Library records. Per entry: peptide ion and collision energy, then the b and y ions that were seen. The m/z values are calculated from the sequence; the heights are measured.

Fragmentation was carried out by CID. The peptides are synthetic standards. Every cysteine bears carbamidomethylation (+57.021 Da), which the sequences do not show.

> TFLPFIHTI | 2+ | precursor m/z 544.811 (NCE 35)
233.150 | 8 y2
242.150 | 1 y4++
249.123 | 491 b2
315.684 | 4 y5++
362.207 | 429 b3
364.211 | 36 y6++
370.208 | 60 y3
420.753 | 269 y7++
459.260 | 14 b4
479.263 | 30 b8++
483.293 | 18 y4
494.287 | 14 y8++
606.329 | 7 b5
630.361 | 17 y5
719.413 | 52 b6
727.414 | 999 y6
840.498 | 395 y7
856.472 | 8 b7
957.519 | 12 b8
987.566 | 2 y8

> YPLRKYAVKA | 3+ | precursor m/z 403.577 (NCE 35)
159.113 | 1 y3++
194.631 | 1 y4++
218.150 | 30 y2
261.123 | 42 b2
265.658 | 9 b4++
276.163 | 59 y5++
317.218 | 47 y3
329.705 | 102 b5++
340.211 | 10 y6++
374.207 | 153 b3
388.255 | 165 y4
411.237 | 62 b6++
418.261 | 27 y7++
446.756 | 21 b7++
474.803 | 345 y8++
496.290 | 134 b8++
523.329 | 999 y9++
530.309 | 9 b4
551.319 | 112 y5
560.337 | 147 b9++
658.404 | 47 b5
679.414 | 8 y6
821.467 | 2 b6
835.515 | 1 y7
892.504 | 2 b7
948.599 | 1 y8
991.572 | 13 b8

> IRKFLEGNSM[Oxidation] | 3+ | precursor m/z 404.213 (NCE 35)
166.053 | 258 y1
253.085 | 142 y2
270.192 | 24 b2
273.182 | 19 b4++
329.724 | 60 b5++
367.128 | 133 y3
394.245 | 36 b6++
398.287 | 480 b3
422.756 | 32 b7++
424.150 | 15 y4
471.223 | 144 y8++
479.777 | 364 b8++
523.293 | 999 b9++
545.356 | 48 b4
549.274 | 650 y9++
553.192 | 7 y5
658.440 | 47 b5
666.276 | 1 y6
787.482 | 12 b6
813.345 | 1 y7

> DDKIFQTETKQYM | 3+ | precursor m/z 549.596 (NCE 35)
180.082 | 1 b3++
231.061 | 30 b2
285.141 | 2 y4++
310.158 | 3 b5++
313.122 | 80 y2
335.665 | 16 y5++
359.156 | 26 b3
374.187 | 91 b6++
400.186 | 23 y6++
424.711 | 59 b7++
441.180 | 14 y3
450.710 | 83 y7++
472.240 | 69 b4
489.232 | 159 b8++
514.740 | 31 y8++
539.756 | 35 b9++
569.275 | 46 y4
588.274 | 57 y9++
603.804 | 35 b10++
619.309 | 66 b5
644.816 | 23 y10++
667.833 | 322 b11++
670.323 | 263 y5
708.863 | 32 y11++
747.367 | 69 b6
749.365 | 999 b12++
766.377 | 16 y12++
799.365 | 59 y6
848.415 | 26 b7
900.413 | 73 y7
977.457 | 12 b8
1028.472 | 1 y8
1078.505 | 5 b9
1175.540 | 1 y9
1206.600 | 10 b10
1288.624 | 1 y10

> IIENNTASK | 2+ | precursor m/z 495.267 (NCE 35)
147.113 | 21 y1
227.175 | 227 b2
234.145 | 34 y2
305.182 | 19 y3
356.218 | 59 b3
382.183 | 135 y7++
406.230 | 41 y4
438.725 | 49 y8++
470.261 | 64 b4
520.273 | 51 y5
584.304 | 30 b5
634.315 | 120 y6
685.352 | 14 b6
756.389 | 3 b7
763.358 | 999 y7
843.421 | 34 b8
876.442 | 55 y8

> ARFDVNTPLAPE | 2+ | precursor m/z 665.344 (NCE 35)
228.146 | 4 b2
245.113 | 572 y2
316.150 | 55 y3
352.180 | 1 b6++
375.214 | 2 b3
402.704 | 1 b7++
429.234 | 5 y4
451.230 | 3 b8++
490.241 | 10 b4
507.772 | 22 b9++
526.287 | 233 y5
543.291 | 152 b10++
589.309 | 32 b5
591.817 | 82 b11++
627.335 | 29 y6
703.352 | 34 b6
741.378 | 17 y7
804.400 | 237 b7
840.446 | 4 y8
901.453 | 3 b8
955.473 | 3 y9
1014.537 | 94 b9
1085.574 | 999 b10
1102.542 | 6 y10
1182.627 | 6 b11